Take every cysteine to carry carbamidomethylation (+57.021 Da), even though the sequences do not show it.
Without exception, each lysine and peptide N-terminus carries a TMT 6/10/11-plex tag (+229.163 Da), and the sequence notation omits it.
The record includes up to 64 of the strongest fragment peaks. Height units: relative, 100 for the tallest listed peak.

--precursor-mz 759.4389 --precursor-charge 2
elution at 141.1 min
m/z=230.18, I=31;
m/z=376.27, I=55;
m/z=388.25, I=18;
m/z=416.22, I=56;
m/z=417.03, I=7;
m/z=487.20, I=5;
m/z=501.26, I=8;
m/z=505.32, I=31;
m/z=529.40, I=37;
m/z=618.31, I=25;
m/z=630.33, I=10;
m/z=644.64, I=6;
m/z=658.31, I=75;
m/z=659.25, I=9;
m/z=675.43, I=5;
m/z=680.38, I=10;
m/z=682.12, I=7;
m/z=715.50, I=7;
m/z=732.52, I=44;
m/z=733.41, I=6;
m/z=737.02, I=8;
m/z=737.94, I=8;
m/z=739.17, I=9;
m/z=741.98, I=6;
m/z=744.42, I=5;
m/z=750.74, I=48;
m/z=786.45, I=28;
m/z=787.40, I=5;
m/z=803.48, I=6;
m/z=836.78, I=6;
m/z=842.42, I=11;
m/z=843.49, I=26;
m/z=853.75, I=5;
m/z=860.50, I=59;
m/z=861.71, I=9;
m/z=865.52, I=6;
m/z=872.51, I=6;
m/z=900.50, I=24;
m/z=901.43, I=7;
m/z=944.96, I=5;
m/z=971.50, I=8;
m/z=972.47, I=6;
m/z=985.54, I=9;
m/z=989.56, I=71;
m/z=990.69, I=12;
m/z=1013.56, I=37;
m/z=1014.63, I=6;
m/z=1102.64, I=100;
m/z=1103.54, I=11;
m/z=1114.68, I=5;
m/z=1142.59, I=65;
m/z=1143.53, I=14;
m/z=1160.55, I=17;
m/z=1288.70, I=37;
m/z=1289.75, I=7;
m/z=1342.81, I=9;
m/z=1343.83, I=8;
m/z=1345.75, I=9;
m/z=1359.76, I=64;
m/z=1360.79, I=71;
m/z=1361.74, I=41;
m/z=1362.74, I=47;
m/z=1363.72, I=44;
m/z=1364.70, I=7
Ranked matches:
#1 WLEQNLEK - 99%
PTMs: only the fixed ones
Elemental formula: C64[13C]8H114N14[15N]2O19
Precursor mass error: -1.5 ppm
Share of listed intensity explained: 65%
Cleavages seen: 7 of 7
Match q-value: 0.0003
Taxon: Mus musculus
Fragment annotation:
* 376.27 = y1
* 505.32 = y2
* 618.31 = y3
* 732.52 = y4
* 860.50 = y5
* 989.56 = y6
* 1102.64 = y7
* 416.22 = b1
* 529.40 = b2
* 658.31 = b3
* 786.45 = b4
* 900.50 = b5
* 1013.56 = b6
* 1142.59 = b7
* 715.50 = y4-NH3
* 842.42 = y5-H2O
* 843.49 = y5-NH3
* 971.50 = y6-H2O
* 388.25 = a1
* 501.26 = a2
* 630.33 = a3
* 872.51 = a5
* 985.54 = a6
* 1114.68 = a7
* 750.74 = prec-H2O^2
* 417.03 = b1 M+1
* 659.25 = b3 M+1
* 733.41 = y4 M+1
* 787.40 = b4 M+1
* 901.43 = b5 M+1
* 990.69 = y6 M+1
* 1014.63 = b6 M+1
* 1103.54 = y7 M+1
* 1143.53 = b7 M+1

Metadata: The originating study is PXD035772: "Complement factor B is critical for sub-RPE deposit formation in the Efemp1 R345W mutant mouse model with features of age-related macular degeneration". Sampled organism(s): Mus musculus. For digestion, trypsin was used. The peptide ions were fragmented by CID; the mass spectrometer was Orbitrap Fusion Lumos. Low-resolution MS/MS; allow 0.5 m/z on fragment masses.